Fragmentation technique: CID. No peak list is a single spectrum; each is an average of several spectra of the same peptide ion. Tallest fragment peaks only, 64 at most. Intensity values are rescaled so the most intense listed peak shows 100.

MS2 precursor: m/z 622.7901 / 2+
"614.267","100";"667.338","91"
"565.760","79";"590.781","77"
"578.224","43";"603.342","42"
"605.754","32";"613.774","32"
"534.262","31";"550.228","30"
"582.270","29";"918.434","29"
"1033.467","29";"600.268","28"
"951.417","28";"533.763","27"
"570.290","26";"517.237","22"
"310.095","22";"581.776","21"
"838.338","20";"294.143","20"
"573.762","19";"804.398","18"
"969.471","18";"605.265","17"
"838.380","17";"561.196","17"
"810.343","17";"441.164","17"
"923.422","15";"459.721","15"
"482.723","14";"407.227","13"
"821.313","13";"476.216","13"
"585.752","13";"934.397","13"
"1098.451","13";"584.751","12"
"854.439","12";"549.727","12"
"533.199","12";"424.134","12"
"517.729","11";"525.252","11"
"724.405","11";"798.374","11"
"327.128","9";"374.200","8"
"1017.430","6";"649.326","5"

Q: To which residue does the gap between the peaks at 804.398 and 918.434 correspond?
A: Gap of 114.036 observed, consistent with residue mass 114.043 for asparagine (N).

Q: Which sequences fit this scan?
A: NPDNHPYLM[Oxidation]K (prob. 0.99)

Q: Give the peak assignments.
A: 294.143: y2, 310.095: b3-NH3, 327.128: b3, 374.200: internal PYL, 407.227: y3, 424.134: b4-NH3, 441.164: b4, 459.721: y7(2+), 476.216: b8(2+), 517.237: y8(2+), 533.763: y9-CH4SO(2+), 534.262: y9-CH4SO(2+)+i, 549.727: b9(2+), 550.228: a5, 561.196: b5-NH3, 565.760: y9(2+), 570.290: y4, 578.224: b5, 590.781: precursor-CH4SO(2+), 603.342: y5-CH4SO, 613.774: precursor-H2O(2+), 614.267: precursor-NH3(2+), 667.338: y5, 804.398: y6, 810.343: a7, 821.313: b7-NH3, 838.338: b7, 854.439: y7-CH4SO, 918.434: y7, 923.422: a8, 934.397: b8-NH3, 951.417: b8, 969.471: y8-CH4SO, 1033.467: y8, 1098.451: b9

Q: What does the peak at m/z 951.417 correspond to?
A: Assignment for m/z 951.417: b8, i.e. the first 8 residues (NPDNHPYL), charge 1+.